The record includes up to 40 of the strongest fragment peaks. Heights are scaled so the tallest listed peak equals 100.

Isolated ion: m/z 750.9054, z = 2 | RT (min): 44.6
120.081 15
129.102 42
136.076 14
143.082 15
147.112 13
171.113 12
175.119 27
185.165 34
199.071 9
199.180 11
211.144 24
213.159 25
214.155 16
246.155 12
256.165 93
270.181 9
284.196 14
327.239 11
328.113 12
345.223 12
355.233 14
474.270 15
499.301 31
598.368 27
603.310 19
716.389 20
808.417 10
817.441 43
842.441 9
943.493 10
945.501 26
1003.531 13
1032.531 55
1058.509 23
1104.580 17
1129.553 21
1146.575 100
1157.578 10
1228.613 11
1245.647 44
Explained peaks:
ion	m/z
y1 +R	175.12
y2 +A	246.16
y3 +V	345.22
y4 +E	474.27
y5 +E	603.31
y6 +L	716.39
y7 +T	817.44
y8 +Q	945.50
y9 +S	1032.53
y10 +N	1146.58
y11 +V	1245.65
b2 +AA	143.08
b3 +I	256.17
b4 +V	355.23
y10-NH3	1129.55
y11-NH3	1228.61
a4	327.24
int(VA)	171.11
int(IV-CO)	185.17
int(IV)	213.16
int(AIV)	284.20
Candidate: AAIVNSQTLEEVAR
Estimated confidence: high
Modified residues: none
Monoisotopic mass: 1499.7944 Da
Precursor mass error: +1.2 ppm
Matched intensity: 66%
Neutral mass: 1499.796 Da
Order taken from the database: none

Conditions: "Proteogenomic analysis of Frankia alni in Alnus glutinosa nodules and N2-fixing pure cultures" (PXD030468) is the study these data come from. Pellets lysed in LDS buffer with bead-beating, short SDS-PAGE, single-band in-gel reduction, iodoacetamide alkylation and trypsin digestion. NanoLC C18 60 min gradient on a Q Exactive HF, Top20 data-dependent acquisition, spectral counting. The protein sample was treated with trypsin for digestion. Note that the instrument was Q Exactive HF.